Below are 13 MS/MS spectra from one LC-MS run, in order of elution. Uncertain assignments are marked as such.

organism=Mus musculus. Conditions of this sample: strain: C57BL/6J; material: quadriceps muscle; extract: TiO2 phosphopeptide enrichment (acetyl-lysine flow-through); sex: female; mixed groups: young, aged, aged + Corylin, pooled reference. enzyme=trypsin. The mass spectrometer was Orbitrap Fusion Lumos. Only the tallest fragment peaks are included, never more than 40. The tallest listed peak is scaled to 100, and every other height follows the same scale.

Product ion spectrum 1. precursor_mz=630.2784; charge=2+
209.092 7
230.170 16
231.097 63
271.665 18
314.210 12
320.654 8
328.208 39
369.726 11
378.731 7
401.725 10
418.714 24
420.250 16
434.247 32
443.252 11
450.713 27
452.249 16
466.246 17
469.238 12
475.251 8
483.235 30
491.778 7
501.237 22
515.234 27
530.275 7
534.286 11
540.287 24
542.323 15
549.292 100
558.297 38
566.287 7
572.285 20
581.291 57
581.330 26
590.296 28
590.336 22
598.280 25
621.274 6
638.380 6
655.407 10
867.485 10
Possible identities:
  [+229.1629]-RSS[+79.9663]LM[+15.9949]EPD (weak)
  [+229.1629]-RS[+79.9663]SLM[+15.9949]EPD (weak)
Species: Mus musculus | Measured neutral mass: 1258.542 Da
Interpreted peaks (top candidate): y2+ 231.097 | b5++ 450.713 | b6++ 515.234 | b3-H3PO4+ 542.323 | b4-H3PO4+ 655.407 | b4-H3PO4++ 328.208 | b5-H3PO4++ 401.725 | b6-H3PO4++ 466.246 | precursor-H3PO4++ 581.291 | precursor-CH4SO++ 598.280 | precursor-H2O++ 621.274 | cleaved tag 230.170

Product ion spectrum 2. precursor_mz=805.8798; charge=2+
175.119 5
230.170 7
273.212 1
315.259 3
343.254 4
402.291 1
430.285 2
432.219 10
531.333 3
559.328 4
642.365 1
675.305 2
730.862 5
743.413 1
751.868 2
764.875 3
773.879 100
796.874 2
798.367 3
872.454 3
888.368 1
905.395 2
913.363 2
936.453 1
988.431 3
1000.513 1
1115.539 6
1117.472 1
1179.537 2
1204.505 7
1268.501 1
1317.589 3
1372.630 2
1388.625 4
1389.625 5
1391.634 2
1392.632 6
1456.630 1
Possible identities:
  [+229.1629]-LSEM[+15.9949]TEQDQQ[+0.9840]R (weak)
  [+229.1629]-LSEM[+15.9949]TEQDQ[+0.9840]QR (weak)
Species: Mus musculus | Measured neutral mass: 1609.745 Da
Interpreted peaks (top candidate): y1+ 175.119 | y3+ 432.219 | y5+ 675.305 | y7+ 905.395 | y10+ 1268.501 | b1+ 343.254 | b2+ 430.285 | b3+ 559.328 | b6+ 936.453 | b8+ 1179.537 | y7-NH3+ 888.368 | y8-CH4SO+ 988.431 | y9-CH4SO+ 1117.472 | y10-CH4SO+ 1204.505 | b4-CH4SO+ 642.365 | b5-CH4SO+ 743.413 | b6-CH4SO+ 872.454 | b7-CH4SO+ 1000.513 | b8-CH4SO+ 1115.539 | a1+ 315.259 | a2+ 402.291 | a3+ 531.333 | precursor-CH4SO++ 773.879 | precursor-H2O++ 796.874 | cleaved tag 230.170

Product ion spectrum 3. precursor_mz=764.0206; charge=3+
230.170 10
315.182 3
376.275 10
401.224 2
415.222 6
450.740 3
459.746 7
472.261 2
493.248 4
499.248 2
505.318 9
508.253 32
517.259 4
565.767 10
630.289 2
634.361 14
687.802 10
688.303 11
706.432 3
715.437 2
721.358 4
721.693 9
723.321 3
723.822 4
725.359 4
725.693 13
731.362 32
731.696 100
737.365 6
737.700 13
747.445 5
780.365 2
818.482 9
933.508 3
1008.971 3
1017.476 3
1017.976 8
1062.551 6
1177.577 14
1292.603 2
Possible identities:
  [+229.1629]-GSNRSSLM[+15.9949]DT[+79.9663]ADGVPVNSR at M+2 (very weak)
  [+229.1629]-DQESVNNLC[+45.9877]SQYEEK[+229.1629] (very weak)
Measured neutral mass: 2289.040 Da (M+2 peak)
Interpreted peaks (top candidate): b10++ 687.802 | b11++ 723.321 | y10-H3PO4++ 499.248 | y12-H3PO4++ 630.289 | cleaved tag 230.170 | b10++ M+1 688.303 | b11++ M+1 723.822

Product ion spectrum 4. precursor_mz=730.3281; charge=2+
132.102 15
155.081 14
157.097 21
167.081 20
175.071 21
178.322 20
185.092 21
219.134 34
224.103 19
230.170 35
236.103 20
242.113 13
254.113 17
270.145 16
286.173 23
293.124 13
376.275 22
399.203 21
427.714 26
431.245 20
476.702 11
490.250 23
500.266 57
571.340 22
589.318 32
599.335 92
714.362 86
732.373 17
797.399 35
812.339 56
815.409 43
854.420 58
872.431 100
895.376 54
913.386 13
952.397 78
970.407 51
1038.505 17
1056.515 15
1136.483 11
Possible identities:
  [+229.1629]-SNS[+79.9663]VDTGPSSSL (very strong)
Mods: a TMT 6/10/11-plex tag on the N-terminus and phosphorylation on S3 | Species: Mus musculus | Measured neutral mass: 1458.642 Da | Order taken from the database: S1-N2, S3-D5, P8-S10
Interpreted peaks: y1+ 132.102 | y2+ 219.134 | y5+ 490.250 | b2+ 431.245 | b5+ 812.339 | b6+ 913.386 | b7+ 970.407 | b3-H3PO4+ 500.266 | b4-H3PO4+ 599.335 | b5-H3PO4+ 714.362 | b6-H3PO4+ 815.409 | b6-H2O+ 895.376 | b7-H3PO4+ 872.431 | b7-H2O+ 952.397 | b9-H3PO4+ 1056.515 | b9-H2O+ 1136.483 | internal GP 155.081 | internal PS-CO 157.097 | internal PS-H2O 167.081 | internal SS 175.071 | internal PS 185.092 | internal GPS-H2O 224.103 | internal GPS 242.113 | cleaved tag 230.170

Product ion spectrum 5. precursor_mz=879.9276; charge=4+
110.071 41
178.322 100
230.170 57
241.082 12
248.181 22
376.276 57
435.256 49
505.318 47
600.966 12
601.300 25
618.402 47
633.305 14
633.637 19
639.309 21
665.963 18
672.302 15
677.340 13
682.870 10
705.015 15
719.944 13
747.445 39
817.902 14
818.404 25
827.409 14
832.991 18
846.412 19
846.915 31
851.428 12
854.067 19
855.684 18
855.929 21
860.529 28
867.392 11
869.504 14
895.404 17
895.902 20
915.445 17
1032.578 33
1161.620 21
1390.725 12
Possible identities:
  [+229.1629]-VSRVES[+79.9663]PHGEETDGHSLTQEGN[+0.9840]LELEK[+229.1629] (strong)
Mods: a TMT 6/10/11-plex tag on the N-terminus, phosphorylation on S6, deamidation on N22 and a TMT 6/10/11-plex tag on K27 | Species: Mus musculus | Measured neutral mass: 3515.681 Da | Order taken from the database: V1-H8, G9-G14, H15-L17, T18-Q19, G21-N22
Interpreted peaks: y1+ 376.276 | y2+ 505.318 | y3+ 618.402 | y4+ 747.445 | y5+ 860.529 | y7+ 1032.578 | y8+ 1161.620 | y10+ 1390.725 | b8++ 601.300 | b14++ 895.404 | b6-H3PO4+ 869.504 | b6-H3PO4++ 435.256 | b13-H3PO4++ 817.902 | b14-H3PO4++ 846.412 | immonium H 110.071 | cleaved tag 230.170 | b13-H3PO4++ M+1 818.404 | b14-H3PO4++ M+1 846.915 | b14++ M+1 895.902

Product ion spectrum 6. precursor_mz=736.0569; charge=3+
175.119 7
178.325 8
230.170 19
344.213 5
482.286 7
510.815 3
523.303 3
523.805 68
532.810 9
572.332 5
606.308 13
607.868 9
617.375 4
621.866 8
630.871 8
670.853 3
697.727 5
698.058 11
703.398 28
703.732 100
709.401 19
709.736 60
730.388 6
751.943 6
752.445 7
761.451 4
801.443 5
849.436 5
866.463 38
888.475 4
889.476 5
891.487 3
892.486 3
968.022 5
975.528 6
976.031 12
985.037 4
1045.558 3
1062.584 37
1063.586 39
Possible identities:
  [+229.1629]-NFN[+0.9840]K[+229.1629]T[+79.9663]PVPFGGPHVR (moderate)
Measured neutral mass: 2205.149 Da
Interpreted peaks: y1+ 175.119 | y8+ 866.463 | y10+ 1062.584 | b1+ 344.213 | b3+ 606.308 | b4++ 482.286 | b7++ 670.853 | y8-NH3+ 849.436 | y10-NH3+ 1045.558 | y12-H3PO4++ 751.943 | b5-H3PO4++ 523.805 | b6-H3PO4++ 572.332 | b7-H3PO4++ 621.866 | precursor-H3PO4+++ 703.398 | precursor-NH3+++ 730.388 | cleaved tag 230.170 | y12-H3PO4++ M+1 752.445 | y10+ M+1 1063.586

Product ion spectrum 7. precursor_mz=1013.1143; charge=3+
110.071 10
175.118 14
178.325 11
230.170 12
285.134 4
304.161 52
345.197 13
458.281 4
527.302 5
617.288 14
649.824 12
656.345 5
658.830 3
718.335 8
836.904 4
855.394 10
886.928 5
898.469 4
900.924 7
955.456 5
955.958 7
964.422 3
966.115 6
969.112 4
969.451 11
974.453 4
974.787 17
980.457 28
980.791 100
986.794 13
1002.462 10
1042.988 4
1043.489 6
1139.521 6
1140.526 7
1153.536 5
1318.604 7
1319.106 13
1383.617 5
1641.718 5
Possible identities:
  [+229.1629]-N[+0.9840]LS[+79.9663]ELEREDSTANEHFHTPTDER (strong)
Mods: a TMT 6/10/11-plex tag on the N-terminus, deamidation on N1 and phosphorylation on S3 | Measured neutral mass: 3036.321 Da | Order taken from the database: S3-D9, S10-E14, P19-D21
Interpreted peaks: y1+ 175.118 | y2+ 304.161 | y5+ 617.288 | y6+ 718.335 | y7+ 855.394 | y8+ 1002.462 | y9+ 1139.521 | y14+ 1641.718 | b1+ 345.197 | b2+ 458.281 | b3-H3PO4+ 527.302 | b4-H3PO4+ 656.345 | b6-H3PO4+ 898.469 | b9-H3PO4++ 649.824 | b14-H3PO4++ 900.924 | b15-H3PO4++ 969.451 | b16-H3PO4++ 1042.988 | b21-H3PO4++ 1318.604 | precursor-H3PO4+++ 980.457 | internal HF 285.134 | immonium H 110.071 | cleaved tag 230.170 | b16-H3PO4++ M+1 1043.489 | y9+ M+1 1140.526 | b21-H3PO4++ M+1 1319.106

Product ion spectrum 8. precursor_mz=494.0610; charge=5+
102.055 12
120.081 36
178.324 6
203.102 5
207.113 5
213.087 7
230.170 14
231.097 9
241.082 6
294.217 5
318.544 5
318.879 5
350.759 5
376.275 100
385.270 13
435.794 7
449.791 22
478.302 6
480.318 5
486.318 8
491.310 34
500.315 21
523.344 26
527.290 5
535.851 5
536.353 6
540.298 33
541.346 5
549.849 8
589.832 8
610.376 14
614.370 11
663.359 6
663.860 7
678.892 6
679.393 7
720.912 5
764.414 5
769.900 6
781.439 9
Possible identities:
  [+229.1629]-K[+229.1629]LS[+79.9663]ETVEETEGNSFK[+229.1629] at M+1 (very strong)
Mods: a TMT 6/10/11-plex tag on the N-terminus, a TMT 6/10/11-plex tag on K1, phosphorylation on S3 and a TMT 6/10/11-plex tag on K15 | Species: Mus musculus | Measured neutral mass: 2465.269 Da (M+1 peak) | Order taken from the database: S3-E7, E8-E10, G11-N12
Interpreted peaks: y1+ 376.275 | y2+ 523.344 | y3+ 610.376 | y5+ 781.439 | b1++ 294.217 | b2++ 350.759 | b7++ 663.359 | y5-NH3+ 764.414 | b3-H3PO4++ 385.270 | b4-H3PO4++ 449.791 | b5-H3PO4++ 500.315 | b5-H2O++ 540.298 | b6-H3PO4++ 549.849 | b6-H2O++ 589.832 | b7-H3PO4++ 614.370 | b8-H3PO4++ 678.892 | internal ET-CO 203.102 | internal ET-H2O 213.087 | internal ET 231.097 | immonium E 102.055 | immonium F 120.081 | cleaved tag 230.170 | b7++ M+1 663.860 | b8-H3PO4++ M+1 679.393

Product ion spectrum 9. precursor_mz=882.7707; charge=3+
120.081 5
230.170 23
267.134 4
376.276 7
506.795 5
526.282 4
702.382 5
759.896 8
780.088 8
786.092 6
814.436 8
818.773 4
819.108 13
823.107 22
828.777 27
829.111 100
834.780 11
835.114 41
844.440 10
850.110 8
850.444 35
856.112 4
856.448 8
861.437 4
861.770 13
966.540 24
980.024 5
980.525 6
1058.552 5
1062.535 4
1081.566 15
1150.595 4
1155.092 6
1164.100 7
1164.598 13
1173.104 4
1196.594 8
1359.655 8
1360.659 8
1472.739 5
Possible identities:
  [+229.1629]-GM[+15.9949]SS[+79.9663]K[+229.1629]EIYDDSFIRPVTF (weak)
  [+229.1629]-GM[+15.9949]S[+79.9663]SK[+229.1629]EIYDDSFIRPVTF (very weak)
Species: Mus musculus | Measured neutral mass: 2645.290 Da
Interpreted peaks (top candidate): y2+ 267.134 | y8+ 966.540 | y9+ 1081.566 | y10+ 1196.594 | y11+ 1359.655 | y12+ 1472.739 | y14++ 980.024 | precursor-H3PO4+++ 850.110 | precursor-CH4SO+++ 861.437 | immonium F 120.081 | cleaved tag 230.170 | y14++ M+1 980.525 | y11+ M+1 1360.659

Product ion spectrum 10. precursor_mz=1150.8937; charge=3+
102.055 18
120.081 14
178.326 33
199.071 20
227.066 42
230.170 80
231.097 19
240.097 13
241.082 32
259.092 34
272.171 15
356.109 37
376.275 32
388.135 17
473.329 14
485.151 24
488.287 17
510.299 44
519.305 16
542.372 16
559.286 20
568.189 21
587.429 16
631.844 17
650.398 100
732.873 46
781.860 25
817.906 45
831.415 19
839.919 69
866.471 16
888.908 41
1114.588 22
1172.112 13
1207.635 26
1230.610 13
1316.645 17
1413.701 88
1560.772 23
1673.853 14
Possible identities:
  [+229.1629]-K[+229.1629]TS[+79.9663]FDQDSDVDIFPSDFTSEPPALPR at M+1 (moderate)
  [+229.1629]-K[+229.1629]T[+79.9663]SFDQDSDVDIFPSDFTSEPPALPR at M+1 (very weak)
Species: Mus musculus | Measured neutral mass: 3449.659 Da (M+1 peak)
Interpreted peaks (top candidate): y2+ 272.171 | y6+ 650.398 | y8+ 866.471 | y10+ 1114.588 | y12+ 1316.645 | y13+ 1413.701 | y14+ 1560.772 | y15+ 1673.853 | b1+ 587.429 | b5++ 559.286 | b9++ 781.860 | b11++ 888.908 | b5-H3PO4++ 510.299 | b7-H3PO4++ 631.844 | b9-H3PO4++ 732.873 | b11-H3PO4++ 839.919 | immonium E 102.055 | immonium F 120.081 | cleaved tag 230.170

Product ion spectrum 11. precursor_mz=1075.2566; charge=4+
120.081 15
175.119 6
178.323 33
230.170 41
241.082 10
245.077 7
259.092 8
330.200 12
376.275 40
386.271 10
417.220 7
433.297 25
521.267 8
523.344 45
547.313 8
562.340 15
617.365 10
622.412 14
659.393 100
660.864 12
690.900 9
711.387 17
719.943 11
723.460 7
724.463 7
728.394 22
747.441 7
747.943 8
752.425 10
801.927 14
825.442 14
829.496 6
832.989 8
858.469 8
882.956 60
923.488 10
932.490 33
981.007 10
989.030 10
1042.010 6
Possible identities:
  [+229.1629]-RPPGDVLETFNFLENADDSDEEENDM[+15.9949]IEGIPEGK[+229.1629] at M+2 (weak)
  [+229.1629]-RPPGDVLETFNFLENADDSDEEEN[+0.9840]DM[+15.9949]IEGIPEGK[+229.1629] at M+1 (very weak)
  [+229.1629]-RPPGDVLETFNFLEN[+0.9840]ADDSDEEENDM[+15.9949]IEGIPEGK[+229.1629] at M+1 (very weak)
Species: Mus musculus | Measured neutral mass: 4296.997 Da (M+2 peak)
Interpreted peaks (top candidate): y1+ 376.275 | y2+ 433.297 | y3+ 562.340 | y4+ 659.393 | y4++ 330.200 | y6+ 829.496 | b1+ 386.271 | b5+ 752.425 | b8++ 547.313 | b11++ 728.394 | b12++ 801.927 | b13++ 858.469 | internal EE-H2O 241.082 | internal DE 245.077 | internal EE 259.092 | immonium F 120.081 | cleaved tag 230.170

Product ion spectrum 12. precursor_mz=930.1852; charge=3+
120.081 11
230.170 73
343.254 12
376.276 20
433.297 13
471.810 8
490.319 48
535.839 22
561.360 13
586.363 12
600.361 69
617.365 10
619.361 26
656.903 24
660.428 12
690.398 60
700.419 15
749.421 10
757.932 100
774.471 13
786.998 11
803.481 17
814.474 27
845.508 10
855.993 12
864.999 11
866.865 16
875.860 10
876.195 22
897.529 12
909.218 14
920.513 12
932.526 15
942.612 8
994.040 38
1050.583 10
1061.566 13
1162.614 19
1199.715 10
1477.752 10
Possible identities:
  [+229.1629]-K[+229.1629]NLQQEISDLTEQIAEGGK[+229.1629] (very strong)
Mods: a TMT 6/10/11-plex tag on the N-terminus, a TMT 6/10/11-plex tag on K1 and a TMT 6/10/11-plex tag on K19 | Measured neutral mass: 2787.534 Da | Order taken from the database: K1-Q4, E12-Q13
Interpreted peaks: y1+ 376.276 | y2+ 433.297 | y3+ 490.319 | y4+ 619.361 | y5+ 690.398 | y6+ 803.481 | b4+ 942.612 | b4++ 471.810 | b5++ 535.839 | b6+ 1199.715 | b6++ 600.361 | b7++ 656.903 | b8++ 700.419 | b9++ 757.932 | b10++ 814.474 | b11++ 864.999 | b9-NH3++ 749.421 | b11-H2O++ 855.993 | b12-H2O++ 920.513 | cleaved tag 230.170

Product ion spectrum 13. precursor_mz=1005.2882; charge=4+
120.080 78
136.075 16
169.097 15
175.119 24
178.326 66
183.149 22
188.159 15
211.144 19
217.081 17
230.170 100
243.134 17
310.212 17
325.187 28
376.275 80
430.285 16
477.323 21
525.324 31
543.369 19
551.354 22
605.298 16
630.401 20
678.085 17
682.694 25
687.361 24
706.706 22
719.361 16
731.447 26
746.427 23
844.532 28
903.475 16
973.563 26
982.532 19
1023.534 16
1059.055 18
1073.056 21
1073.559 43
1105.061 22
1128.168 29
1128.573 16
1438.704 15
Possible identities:
  [+229.1629]-VTLSTLDTC[+45.9877]ESSFTPLVVIELAQDVK[+229.1629]DETK[+229.1629] at M+3 (strong)
Mods: a TMT 6/10/11-plex tag on the N-terminus, methylthio (MMTS) blocking on C9, a TMT 6/10/11-plex tag on K26 and a TMT 6/10/11-plex tag on K30 | Species: Mus musculus | Measured neutral mass: 4017.124 Da (M+3 peak) | Order taken from the database: V1-T2, D7-T14, P15-V17, V18-L21, A22-E28
Interpreted peaks: y1+ 376.275 | y2+ 477.323 | y9++ 746.427 | y13++ 973.563 | y16++ 1128.168 | b2+ 430.285 | b3+ 543.369 | b4+ 630.401 | b5+ 731.447 | b6+ 844.532 | internal PLV 310.212 | immonium F 120.080 | cleaved tag 230.170